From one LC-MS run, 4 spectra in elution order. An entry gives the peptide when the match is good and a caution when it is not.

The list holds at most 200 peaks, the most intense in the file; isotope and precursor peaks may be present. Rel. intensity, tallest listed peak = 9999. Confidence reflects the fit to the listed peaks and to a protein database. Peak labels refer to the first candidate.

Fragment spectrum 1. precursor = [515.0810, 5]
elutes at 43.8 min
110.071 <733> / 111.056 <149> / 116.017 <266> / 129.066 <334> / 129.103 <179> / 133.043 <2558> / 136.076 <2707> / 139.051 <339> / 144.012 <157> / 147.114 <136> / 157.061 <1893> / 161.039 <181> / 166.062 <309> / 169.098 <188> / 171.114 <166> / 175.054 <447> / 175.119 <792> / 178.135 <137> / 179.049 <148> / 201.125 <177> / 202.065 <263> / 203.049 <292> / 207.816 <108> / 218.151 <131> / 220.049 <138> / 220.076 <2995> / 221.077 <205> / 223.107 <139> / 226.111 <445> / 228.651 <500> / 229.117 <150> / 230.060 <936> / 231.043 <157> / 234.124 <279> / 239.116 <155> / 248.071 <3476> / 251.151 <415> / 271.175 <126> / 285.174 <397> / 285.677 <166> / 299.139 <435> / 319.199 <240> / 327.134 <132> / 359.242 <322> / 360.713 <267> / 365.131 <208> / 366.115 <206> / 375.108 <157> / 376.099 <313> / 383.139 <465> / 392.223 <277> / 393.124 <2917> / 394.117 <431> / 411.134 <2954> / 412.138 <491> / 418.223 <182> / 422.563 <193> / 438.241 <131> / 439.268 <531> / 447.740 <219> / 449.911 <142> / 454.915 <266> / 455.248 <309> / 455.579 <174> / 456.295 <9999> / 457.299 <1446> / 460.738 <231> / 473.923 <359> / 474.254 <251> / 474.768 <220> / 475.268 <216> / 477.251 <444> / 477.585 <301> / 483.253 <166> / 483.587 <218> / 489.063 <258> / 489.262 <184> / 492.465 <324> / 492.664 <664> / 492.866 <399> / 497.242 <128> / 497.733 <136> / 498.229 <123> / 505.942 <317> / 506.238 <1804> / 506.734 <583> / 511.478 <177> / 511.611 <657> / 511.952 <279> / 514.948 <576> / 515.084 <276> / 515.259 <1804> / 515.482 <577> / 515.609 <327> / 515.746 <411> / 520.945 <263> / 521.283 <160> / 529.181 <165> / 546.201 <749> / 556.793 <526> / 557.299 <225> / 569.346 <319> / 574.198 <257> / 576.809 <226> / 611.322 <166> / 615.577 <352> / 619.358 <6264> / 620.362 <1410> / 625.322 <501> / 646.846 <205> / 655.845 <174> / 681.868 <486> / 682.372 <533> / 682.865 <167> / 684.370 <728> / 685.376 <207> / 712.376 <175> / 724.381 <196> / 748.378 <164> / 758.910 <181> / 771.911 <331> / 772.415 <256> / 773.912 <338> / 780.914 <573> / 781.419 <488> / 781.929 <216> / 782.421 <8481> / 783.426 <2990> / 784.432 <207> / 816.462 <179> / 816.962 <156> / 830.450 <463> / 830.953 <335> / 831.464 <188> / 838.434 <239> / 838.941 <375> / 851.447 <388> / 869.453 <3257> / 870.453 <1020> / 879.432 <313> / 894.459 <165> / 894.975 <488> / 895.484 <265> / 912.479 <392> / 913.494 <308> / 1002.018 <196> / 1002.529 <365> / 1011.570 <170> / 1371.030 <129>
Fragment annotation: 147.11 y1 +K, 218.15 y2 +A, 319.20 y3 +T, 569.35 y5 +LH, 285.17 y5(2+), 684.37 y6 +D, 392.22 y7(2+) +V, 912.48 y8 +E, 492.47 y22(5+), 251.15 b2 +IH, 360.71 b6(2+), 474.77 b8(2+) +LD, 681.87 b12(2+), 454.92 b12(3+), 780.91 b14(2+) +PT, 520.95 b14(3+), 830.45 b15(2+) +V, 894.98 b16(2+) +E, 1002.02 b18(2+) +VD, 129.10 y1-H2O, 201.13 y2-NH3, 438.24 y4-H2O, 894.46 y8-H2O, 447.74 y8-H2O(2+), 771.91 b14-H2O(2+), 511.48 parent-H2O(5+), 110.07 imm H, 285.68 y5(2+) 13C, 455.25 b12(3+) 13C, 455.58 b12(3+) 13C2, 475.27 b8(2+) 13C, 492.66 y22(5+) 13C, 492.87 y22(5+) 13C2, 521.28 b14(3+) 13C, 682.37 b12(2+) 13C, 685.38 y6 13C, 772.42 b14-H2O(2+) 13C, 781.42 b14(2+) 13C, 830.95 b15(2+) 13C, 895.48 b16(2+) 13C, 1002.53 b18(2+) 13C
Assignment: IHAREILDSRGNPTVEVDLHTAK - good
Theoretical neutral mass: 2570.3565 Da; From protein: Beta-enolase (ENO3, A0ABM5EJR9); Position in protein: 6-28; Stretches of unproven order: A3-I6, L7-D8, S9-N12, P13-T14, L19-H20

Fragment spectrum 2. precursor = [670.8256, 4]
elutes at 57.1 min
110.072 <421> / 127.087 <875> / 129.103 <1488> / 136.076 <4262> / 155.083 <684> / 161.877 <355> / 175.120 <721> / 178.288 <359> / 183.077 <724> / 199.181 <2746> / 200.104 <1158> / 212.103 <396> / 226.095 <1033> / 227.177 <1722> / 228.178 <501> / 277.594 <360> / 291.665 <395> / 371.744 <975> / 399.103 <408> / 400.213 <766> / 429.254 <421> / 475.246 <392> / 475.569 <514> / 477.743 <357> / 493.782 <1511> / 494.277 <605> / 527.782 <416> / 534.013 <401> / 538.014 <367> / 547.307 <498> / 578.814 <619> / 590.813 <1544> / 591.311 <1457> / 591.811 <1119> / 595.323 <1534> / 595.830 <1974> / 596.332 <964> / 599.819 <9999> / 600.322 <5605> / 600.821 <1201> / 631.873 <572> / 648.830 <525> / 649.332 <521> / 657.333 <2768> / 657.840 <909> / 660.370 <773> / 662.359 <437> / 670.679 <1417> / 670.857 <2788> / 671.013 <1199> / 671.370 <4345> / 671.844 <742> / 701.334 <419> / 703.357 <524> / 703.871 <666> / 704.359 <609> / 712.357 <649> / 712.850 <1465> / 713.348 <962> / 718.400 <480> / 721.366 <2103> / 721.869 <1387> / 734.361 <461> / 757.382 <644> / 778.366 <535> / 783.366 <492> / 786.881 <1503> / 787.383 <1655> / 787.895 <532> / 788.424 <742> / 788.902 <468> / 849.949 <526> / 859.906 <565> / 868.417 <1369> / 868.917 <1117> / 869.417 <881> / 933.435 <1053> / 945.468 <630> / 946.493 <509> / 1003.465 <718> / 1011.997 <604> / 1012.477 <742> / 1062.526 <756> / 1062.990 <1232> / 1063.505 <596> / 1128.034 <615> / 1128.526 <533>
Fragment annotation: 175.12 y1 +R, 371.74 y6(2+), 429.25 y7(2+) +D, 493.78 y8(2+) +E, 599.82 y10(2+) +PD, 400.21 y10(3+), 657.33 y11(2+) +D, 721.37 y12(2+) +Q, 786.88 y13(2+) +M, 868.42 y14(2+) +Y, 1128.03 y19(2+), 227.18 b2 +IL, 945.47 b9, 590.81 y10-H2O(2+), 648.83 y11-NH3(2+), 712.36 y12-H2O(2+), 712.85 y12-NH3(2+), 778.37 y13-NH3(2+), 859.91 y14-NH3(2+), 1003.47 y17-NH3(2+), 199.18 a2, 200.10 internal AQ, 136.08 imm Y, 228.18 b2 13C, 591.31 y10-H2O(2+) 13C, 591.81 y10-H2O(2+) 13C2, 600.32 y10(2+) 13C, 600.82 y10(2+) 13C2, 649.33 y11-NH3(2+) 13C, 657.84 y11(2+) 13C, 713.35 y12-NH3(2+) 13C, 721.87 y12(2+) 13C, 787.38 y13(2+) 13C, 868.92 y14(2+) 13C, 869.42 y14(2+) 13C2, 1128.53 y19(2+) 13C
Assignment: ILAQMTGTEYMQDPDEDALRRAR - firm
Theoretical neutral mass: 2679.2745 Da; Stretches of unproven order: A3-Q4, M5-E9, P14-D15, A18-A22

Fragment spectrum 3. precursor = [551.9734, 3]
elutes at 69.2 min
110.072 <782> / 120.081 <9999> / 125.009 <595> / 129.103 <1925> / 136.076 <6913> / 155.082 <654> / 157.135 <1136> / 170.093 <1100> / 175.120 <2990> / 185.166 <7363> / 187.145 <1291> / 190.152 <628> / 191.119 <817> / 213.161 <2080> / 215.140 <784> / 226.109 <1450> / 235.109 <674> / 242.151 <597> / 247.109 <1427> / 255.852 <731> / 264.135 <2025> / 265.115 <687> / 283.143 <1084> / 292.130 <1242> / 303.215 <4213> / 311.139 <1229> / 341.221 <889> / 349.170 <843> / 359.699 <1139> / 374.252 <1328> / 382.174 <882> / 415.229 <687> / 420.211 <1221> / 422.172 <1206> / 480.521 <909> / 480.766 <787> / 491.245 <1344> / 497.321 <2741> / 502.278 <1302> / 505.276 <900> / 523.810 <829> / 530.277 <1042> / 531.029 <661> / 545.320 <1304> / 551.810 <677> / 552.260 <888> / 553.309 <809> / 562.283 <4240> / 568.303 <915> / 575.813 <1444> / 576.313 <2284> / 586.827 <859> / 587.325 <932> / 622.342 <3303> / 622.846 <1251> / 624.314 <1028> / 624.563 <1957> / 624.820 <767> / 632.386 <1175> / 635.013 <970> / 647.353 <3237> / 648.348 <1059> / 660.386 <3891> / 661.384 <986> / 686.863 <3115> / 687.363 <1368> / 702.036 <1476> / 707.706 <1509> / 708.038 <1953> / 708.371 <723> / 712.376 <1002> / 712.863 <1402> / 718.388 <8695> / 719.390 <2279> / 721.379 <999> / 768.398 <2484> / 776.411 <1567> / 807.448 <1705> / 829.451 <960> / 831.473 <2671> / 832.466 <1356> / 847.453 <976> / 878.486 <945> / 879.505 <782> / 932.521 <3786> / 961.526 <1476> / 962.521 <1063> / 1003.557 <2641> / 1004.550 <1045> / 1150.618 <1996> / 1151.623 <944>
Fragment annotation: nothing assigned
Assignment: no peptide assigned

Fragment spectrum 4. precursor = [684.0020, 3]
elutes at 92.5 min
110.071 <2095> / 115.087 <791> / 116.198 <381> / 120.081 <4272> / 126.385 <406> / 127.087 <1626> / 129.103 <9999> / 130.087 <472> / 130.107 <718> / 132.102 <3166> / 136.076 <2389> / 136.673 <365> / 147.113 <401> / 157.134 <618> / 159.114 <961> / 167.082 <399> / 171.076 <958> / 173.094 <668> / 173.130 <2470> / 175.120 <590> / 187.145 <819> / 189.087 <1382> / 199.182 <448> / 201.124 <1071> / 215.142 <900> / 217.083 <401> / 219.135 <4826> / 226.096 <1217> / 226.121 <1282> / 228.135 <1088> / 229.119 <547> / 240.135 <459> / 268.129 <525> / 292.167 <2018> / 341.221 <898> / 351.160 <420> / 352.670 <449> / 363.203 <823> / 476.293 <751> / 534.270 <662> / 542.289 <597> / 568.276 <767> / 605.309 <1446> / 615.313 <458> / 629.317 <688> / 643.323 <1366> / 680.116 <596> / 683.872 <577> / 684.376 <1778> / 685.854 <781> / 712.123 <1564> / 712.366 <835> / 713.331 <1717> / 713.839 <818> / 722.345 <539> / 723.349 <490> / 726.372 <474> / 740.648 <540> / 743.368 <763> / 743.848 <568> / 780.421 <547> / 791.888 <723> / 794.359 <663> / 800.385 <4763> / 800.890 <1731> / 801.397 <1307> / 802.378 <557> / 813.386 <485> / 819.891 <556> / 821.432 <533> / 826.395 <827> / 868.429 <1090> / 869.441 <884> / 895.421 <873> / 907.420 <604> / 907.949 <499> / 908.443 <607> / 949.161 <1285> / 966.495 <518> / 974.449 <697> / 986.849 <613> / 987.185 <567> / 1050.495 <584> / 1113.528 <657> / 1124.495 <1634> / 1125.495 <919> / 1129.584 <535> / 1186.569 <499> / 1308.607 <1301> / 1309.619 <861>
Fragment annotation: 132.10 y1 +I, 219.14 y2 +S, 292.17 b2 +YK, 363.20 b3 +A, 476.29 b4 +I, 1186.57 b10, 629.32 b11(2+) +A, 685.85 b12(2+) +L, 800.39 b14(2+) +ND, 201.12 y2-H2O, 791.89 b14-NH3(2+), 907.42 b16-H2O(2+), 110.07 imm H, 136.08 imm Y, 800.89 b14(2+) 13C, 801.40 b14(2+) 13C2
Assignment: YKAISEELDHALNDMTSI - firm
Theoretical neutral mass: 2048.9725 Da; Stretches of unproven order: Y1-K2, S5-H10, N13-D14, M15-T16

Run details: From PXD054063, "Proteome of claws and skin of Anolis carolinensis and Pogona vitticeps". Organisms in this study: Anolis carolinensis and Pogona vitticeps. The sample: material: back skin. Digested with trypsin. Instrument: Orbitrap Exploris 480 (fragmentation by HCD).